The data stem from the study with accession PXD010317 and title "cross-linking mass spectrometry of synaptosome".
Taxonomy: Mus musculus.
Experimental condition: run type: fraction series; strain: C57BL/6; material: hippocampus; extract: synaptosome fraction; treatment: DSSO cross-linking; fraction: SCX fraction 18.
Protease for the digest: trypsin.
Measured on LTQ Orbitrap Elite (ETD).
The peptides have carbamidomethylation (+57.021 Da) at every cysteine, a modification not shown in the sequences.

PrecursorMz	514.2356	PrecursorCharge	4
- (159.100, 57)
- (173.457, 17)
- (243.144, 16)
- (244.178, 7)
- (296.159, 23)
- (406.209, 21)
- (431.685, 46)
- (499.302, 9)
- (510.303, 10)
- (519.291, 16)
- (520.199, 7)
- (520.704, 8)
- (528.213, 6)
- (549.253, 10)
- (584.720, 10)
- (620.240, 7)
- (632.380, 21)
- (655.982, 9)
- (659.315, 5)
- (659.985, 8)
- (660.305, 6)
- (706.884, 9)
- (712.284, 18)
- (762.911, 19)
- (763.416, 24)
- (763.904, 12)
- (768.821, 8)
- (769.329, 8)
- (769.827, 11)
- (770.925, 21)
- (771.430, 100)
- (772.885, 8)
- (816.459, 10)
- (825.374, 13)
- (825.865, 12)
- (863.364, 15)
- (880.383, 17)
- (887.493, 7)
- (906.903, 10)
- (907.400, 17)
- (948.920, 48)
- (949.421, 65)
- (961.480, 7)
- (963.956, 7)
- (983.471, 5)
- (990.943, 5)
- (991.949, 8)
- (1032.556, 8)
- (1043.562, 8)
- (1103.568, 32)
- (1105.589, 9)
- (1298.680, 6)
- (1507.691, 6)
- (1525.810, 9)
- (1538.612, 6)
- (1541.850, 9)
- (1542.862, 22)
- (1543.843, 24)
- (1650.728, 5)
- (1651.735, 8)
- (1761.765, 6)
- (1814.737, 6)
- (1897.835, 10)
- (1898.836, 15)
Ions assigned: 159.10 [z1], 296.16 [z2], 520.20 [z8^2], 584.72 [z9^2], 620.24 [z10^2], 712.28 [z12^2], 768.82 [z13^2], 825.37 [z14^2], 906.90 [z15^2], 243.14 [c2], 406.21 [c3], 519.29 [c4], 632.38 [c5], 816.46 [c7], 887.49 [c8], 1103.57 [c10], 1507.69 [c13], 880.38 [c15^2], 948.92 [c16^2], 549.25 [z4+1], 1650.73 [z14+1], 520.70 [z8^2 isotope], 769.33 [z13^2 isotope], 769.83 [z13^2 2nd isotope], 907.40 [z15^2 isotope], 949.42 [c16^2 isotope], 1651.74 [z14+1 isotope]
Candidate: QPYLLSPAESCPM[+15.9949]DHHR (0.99)
Elemental formula: C87H132N26O28S2 | Calculated mass: 2052.9146 Da | Explained intensity: 48% | Backbone bonds with an ion: 11 of 16 | Protein: Disks large-associated protein 2 (Dlgap2, Q8BJ42) | Order not fixed by the main ion series: Q1-P2, S6-P7, C11-M13, D14-H15